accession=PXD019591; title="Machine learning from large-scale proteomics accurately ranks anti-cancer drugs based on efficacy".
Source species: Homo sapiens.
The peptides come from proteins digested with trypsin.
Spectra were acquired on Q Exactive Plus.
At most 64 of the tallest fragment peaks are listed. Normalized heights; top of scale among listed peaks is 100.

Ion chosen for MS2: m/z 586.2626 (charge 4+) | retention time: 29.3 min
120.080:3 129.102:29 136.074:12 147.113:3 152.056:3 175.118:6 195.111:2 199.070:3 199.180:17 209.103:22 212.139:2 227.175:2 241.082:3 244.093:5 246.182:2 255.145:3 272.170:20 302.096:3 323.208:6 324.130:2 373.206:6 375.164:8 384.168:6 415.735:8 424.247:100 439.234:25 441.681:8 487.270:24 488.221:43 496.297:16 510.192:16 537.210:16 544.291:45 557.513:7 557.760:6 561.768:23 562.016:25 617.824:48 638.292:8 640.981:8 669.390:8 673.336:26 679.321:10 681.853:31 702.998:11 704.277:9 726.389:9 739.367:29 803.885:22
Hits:
* HADGEKEDQFNGS[Phospho]PPRPQPR, 0.99
Modified residues: phosphorylation on S13; Formula: C95H145N32O36P; Bond coverage: 9 of 19; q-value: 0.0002; Protein: Protein virilizer homolog (VIRMA, Q69YN4); Residues: 161-180; Protein's organism: Homo sapiens; Observed mass: 2341.021 Da; Residues the ladder does not order: H1-A2, G4-E5, Q9-S13, P14-Q18
Assigned peaks:
120.080 3 immonium F
129.102 29 ?
136.074 12 ?
147.113 3 ?
152.056 3 ?
175.118 6 y1
195.111 2 internal PP
199.070 3 ?
199.180 17 ?
209.103 22 b2
212.139 2 ?
227.175 2 ?
241.082 3 ?
244.093 5 internal DQ
246.182 2 ?
255.145 3 y2-NH3
272.170 20 y2
302.096 3 internal DGE
323.208 6 ?
324.130 2 b3
373.206 6 ?
375.164 8 b7-H2O 2+
384.168 6 b7 2+
415.735 8 y7-NH3 2+
424.247 100 y7 2+
439.234 25 ?
441.681 8 b8 2+
487.270 24 y9-H3PO4 2+
488.221 43 ?
496.297 16 ?
510.192 16 b5
537.210 16 ?
544.291 45 y10-H3PO4 2+
557.513 7 ?
557.760 6 ?
561.768 23 p-H3PO4 4+
562.016 25 p-H3PO4 4+ isotope
617.824 48 y11-H3PO4 2+
638.292 8 b6
640.981 8 ?
669.390 8 ?
673.336 26 ?
679.321 10 ?
681.853 31 y12-H3PO4 2+
702.998 11 ?
704.277 9 ?
726.389 9 ?
739.367 29 y13-H3PO4 2+
803.885 22 y14-H3PO4 2+